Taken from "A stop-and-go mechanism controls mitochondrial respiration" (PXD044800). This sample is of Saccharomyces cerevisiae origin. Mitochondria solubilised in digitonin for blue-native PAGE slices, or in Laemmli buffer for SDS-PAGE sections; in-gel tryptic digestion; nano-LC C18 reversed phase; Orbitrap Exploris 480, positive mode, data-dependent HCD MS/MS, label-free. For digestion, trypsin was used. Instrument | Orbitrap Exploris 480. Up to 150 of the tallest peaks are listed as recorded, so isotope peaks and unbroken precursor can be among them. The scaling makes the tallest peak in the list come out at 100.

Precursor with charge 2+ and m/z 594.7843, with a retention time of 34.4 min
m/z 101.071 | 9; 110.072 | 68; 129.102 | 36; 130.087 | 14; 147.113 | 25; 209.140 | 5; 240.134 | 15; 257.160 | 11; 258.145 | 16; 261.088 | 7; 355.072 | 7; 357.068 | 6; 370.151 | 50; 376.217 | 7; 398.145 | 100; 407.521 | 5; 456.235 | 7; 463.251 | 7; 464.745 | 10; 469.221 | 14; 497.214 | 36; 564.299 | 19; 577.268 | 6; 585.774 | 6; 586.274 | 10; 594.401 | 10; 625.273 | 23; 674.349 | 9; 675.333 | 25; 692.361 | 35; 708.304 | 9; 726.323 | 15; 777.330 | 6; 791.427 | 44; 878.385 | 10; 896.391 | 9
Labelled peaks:
mz,ion
147.11,y1
376.22,y3
463.25,y4
564.30,y5
692.36,y6
791.43,y7
464.75,y8++
261.09,b2
398.15,b3
497.21,b4
625.27,b5
726.32,b6
129.10,y1-H2O
130.09,y1-NH3
257.16,y2-H2O
258.15,y2-NH3
674.35,y6-H2O
675.33,y6-NH3
456.24,y8-NH3++
708.30,b6-H2O
896.39,b8-H2O
370.15,a3
469.22,a4
585.77,p-H2O++
586.27,p-NH3++
101.07,imm(Q)
110.07,imm(H)
Suggested sequence: YN(-nh3)HVQTSTQK (moderate)
Measured neutral mass: 1187.554 Da